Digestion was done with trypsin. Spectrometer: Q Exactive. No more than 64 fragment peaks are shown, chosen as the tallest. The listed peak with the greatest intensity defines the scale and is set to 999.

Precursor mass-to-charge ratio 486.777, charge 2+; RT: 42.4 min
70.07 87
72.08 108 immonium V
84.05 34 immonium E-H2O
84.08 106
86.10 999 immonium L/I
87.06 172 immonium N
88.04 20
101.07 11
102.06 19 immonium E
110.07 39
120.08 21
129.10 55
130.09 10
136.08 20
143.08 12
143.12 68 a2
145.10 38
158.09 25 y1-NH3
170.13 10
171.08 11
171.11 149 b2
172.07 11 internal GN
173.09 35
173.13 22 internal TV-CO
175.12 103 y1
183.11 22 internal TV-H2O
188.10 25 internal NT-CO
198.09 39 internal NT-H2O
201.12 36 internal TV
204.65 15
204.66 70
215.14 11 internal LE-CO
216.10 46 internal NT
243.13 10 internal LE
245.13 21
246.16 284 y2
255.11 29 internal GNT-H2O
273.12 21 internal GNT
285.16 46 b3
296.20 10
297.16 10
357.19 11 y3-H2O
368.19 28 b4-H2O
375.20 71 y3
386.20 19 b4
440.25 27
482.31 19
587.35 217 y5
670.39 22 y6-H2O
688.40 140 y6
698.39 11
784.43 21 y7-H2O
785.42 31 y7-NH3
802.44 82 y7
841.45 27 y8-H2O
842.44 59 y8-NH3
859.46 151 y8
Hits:
* LGNTVLEAR [firm, 99%]
Bonds covered: 7 of 8 | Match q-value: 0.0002 | Order not shown by the fragments: V5-L6